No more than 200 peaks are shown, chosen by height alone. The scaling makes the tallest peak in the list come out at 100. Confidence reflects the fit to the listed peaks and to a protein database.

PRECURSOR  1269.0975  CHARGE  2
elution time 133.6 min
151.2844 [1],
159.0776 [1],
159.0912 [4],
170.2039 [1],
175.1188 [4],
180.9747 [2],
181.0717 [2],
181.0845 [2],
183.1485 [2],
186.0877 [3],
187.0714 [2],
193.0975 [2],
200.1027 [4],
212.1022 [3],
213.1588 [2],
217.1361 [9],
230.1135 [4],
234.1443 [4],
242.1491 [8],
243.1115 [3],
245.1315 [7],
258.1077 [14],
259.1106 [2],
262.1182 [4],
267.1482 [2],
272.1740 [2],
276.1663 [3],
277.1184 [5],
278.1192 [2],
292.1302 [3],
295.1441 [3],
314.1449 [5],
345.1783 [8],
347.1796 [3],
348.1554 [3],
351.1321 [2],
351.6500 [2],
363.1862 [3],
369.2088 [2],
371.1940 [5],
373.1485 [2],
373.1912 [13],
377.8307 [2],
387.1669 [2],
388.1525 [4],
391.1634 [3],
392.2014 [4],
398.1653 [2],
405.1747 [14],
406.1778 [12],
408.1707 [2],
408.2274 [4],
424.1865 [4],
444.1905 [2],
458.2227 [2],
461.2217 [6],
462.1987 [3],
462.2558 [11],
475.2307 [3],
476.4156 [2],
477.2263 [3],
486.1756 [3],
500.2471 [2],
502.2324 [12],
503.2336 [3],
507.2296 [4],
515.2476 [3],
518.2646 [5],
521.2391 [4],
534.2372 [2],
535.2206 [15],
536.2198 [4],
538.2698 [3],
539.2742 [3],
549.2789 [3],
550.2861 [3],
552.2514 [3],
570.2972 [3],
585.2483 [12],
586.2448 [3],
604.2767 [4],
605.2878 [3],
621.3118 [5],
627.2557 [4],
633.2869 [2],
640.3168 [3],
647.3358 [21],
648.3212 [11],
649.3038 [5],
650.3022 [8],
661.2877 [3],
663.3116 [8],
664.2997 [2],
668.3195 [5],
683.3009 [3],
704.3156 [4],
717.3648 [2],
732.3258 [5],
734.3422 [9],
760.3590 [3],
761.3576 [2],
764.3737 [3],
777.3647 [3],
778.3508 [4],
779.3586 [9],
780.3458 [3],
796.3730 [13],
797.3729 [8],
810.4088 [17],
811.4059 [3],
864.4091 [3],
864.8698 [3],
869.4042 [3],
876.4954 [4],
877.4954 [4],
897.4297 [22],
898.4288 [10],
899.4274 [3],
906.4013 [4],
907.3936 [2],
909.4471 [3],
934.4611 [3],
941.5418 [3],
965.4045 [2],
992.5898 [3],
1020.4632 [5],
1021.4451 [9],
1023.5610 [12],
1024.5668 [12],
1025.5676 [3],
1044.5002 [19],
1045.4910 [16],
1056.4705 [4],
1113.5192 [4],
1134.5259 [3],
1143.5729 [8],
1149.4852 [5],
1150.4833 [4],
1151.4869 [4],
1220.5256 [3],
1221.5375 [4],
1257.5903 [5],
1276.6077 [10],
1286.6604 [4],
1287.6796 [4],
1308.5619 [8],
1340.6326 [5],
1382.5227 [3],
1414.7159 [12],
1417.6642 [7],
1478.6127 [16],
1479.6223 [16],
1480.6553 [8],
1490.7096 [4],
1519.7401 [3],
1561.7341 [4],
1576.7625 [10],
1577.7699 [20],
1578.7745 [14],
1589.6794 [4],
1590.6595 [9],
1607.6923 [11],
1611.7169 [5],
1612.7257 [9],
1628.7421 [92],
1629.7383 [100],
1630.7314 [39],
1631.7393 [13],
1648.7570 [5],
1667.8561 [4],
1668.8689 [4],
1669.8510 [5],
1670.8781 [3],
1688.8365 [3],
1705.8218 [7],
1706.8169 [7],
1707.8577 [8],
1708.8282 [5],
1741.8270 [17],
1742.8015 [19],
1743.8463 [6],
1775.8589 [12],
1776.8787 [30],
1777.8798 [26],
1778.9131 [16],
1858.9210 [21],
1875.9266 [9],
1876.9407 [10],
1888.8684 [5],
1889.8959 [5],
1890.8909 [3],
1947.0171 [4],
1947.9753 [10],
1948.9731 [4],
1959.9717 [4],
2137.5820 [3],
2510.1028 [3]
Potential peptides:
  MLQEFFLPNC[+57.0215]NVFSYGQVESK, high
Mods: carbamidomethylation on C10
Theoretical neutral mass: 2536.1767 Da
Explained intensity: 40%
Protein match: Stress response protein (B9G79_17175, A0A1Z3NCK0)
Position in protein: 302-322
Stretches of unproven order: M1-L2, P8-N9, G16-Q17, S20-K21
Labelled peaks:
1629.7383 y14 13C
1628.7421 y14
1630.7314 y14 13C2
897.4297 y8
647.3358 y6
1044.5002 y9
1741.8270 y15
810.4088 y7
405.1747 int. QEF
796.3730 b6
1631.7393 y14 13C3
373.1912 b3
585.2483 int. PNC[+57.0215]NV
502.2324 b4
406.1778 int. EFF-H2O
462.2558 y4
898.4288 y8 13C
217.1361 a2
1612.7257 y14-NH3 13C
1143.5729 y10
797.3729 b6 13C
345.1783 y3-H2O
245.1315 b2
1417.6642 y12
371.1940 int. LQE
518.2646 int. LQEF
1611.7169 y14-NH3
649.3038 b5
1888.8684 y16
1257.5903 y11
234.1443 y2
408.2274 int. FFL
778.3508 b6-H2O
424.1865 int. EFF
909.4471 b7
486.1756 int. PNC[+57.0215]N
503.2336 b4 13C
811.4059 y7 13C
363.1862 y3
899.4274 y8 13C2
387.1669 int. QEF-H2O

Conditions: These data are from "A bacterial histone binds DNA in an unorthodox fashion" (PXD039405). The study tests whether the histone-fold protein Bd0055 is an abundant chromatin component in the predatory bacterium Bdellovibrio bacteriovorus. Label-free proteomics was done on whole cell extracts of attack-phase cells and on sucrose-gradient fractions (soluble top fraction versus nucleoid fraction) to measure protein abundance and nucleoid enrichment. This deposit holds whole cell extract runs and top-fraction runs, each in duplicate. Experimental condition: organism: Bdellovibrio bacteriovorus; material: cells; extract: whole cell extract; method: Q Exactive, HCD, 120 min gradient. The proteins had been digested by trypsin. These are HCD spectra.